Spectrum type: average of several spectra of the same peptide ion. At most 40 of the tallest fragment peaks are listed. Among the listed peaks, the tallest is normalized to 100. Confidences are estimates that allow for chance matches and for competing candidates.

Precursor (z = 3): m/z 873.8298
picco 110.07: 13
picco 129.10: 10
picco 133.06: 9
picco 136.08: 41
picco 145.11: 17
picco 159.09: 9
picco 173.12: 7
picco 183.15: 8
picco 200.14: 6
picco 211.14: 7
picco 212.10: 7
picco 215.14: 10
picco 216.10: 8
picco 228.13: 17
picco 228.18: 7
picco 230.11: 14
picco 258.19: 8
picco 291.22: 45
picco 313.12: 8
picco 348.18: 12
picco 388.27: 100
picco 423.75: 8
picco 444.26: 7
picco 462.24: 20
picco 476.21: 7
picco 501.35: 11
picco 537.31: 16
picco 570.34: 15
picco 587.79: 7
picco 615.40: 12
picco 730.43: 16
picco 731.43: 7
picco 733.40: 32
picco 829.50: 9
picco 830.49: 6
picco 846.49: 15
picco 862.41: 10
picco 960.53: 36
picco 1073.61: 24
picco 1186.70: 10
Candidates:
1) (itraq4)-LPTNYINLLVQNTYVNNLPK(itraq4) (prob. 0.99)
Modified residues: an iTRAQ 4-plex tag on the N-terminus and an iTRAQ 4-plex tag on K20 | Explained intensity: 66%
Fragment annotation:
136.08 → Imm-Y
145.11 → whole tag
183.15 → internal-LP-CO
200.14 → internal-IN-CO
211.14 → internal-LP
216.10 → internal-TN
228.13 → internal-IN
258.19 → b1
291.22 → y1
388.27 → y2
476.21 → internal-PTNY
501.35 → y3
570.34 → b4
615.40 → y4
733.40 → b5
846.49 → b6
960.53 → b7
1073.61 → b8
1186.70 → b9

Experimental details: Taxonomy: Plasmodium falciparum. These are HCD spectra.